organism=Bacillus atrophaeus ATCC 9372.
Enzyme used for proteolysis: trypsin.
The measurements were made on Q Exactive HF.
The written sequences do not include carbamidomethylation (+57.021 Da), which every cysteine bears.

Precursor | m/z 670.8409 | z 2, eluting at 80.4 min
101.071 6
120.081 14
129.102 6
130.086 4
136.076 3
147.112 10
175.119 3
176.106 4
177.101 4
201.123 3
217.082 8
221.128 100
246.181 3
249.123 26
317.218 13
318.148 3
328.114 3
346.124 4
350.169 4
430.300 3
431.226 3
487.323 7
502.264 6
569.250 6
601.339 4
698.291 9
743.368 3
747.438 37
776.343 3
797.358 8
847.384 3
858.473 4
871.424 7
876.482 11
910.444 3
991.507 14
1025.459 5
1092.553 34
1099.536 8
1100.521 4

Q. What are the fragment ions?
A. 147.112 = y1, 246.181 = y2, 317.218 = y3, 430.300 = y4, 487.323 = y5, 747.438 = y7, 876.482 = y8, 991.507 = y9, 1092.553 = y10, 249.123 = b2, 350.169 = b3, 129.102 = y1-H2O, 130.086 = y1-NH3, 858.473 = y8-H2O, 221.128 = a2, 217.082 = internal TD, 328.114 = internal TDE-H2O, 346.124 = internal TDE, 431.226 = internal PYGI, 502.264 = internal PYGIA, 120.081 = Imm-F, 136.076 = Imm-Y

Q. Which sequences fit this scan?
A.
#1 TFTDEPYGIAVK: 99%

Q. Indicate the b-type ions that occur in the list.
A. b2 and b3.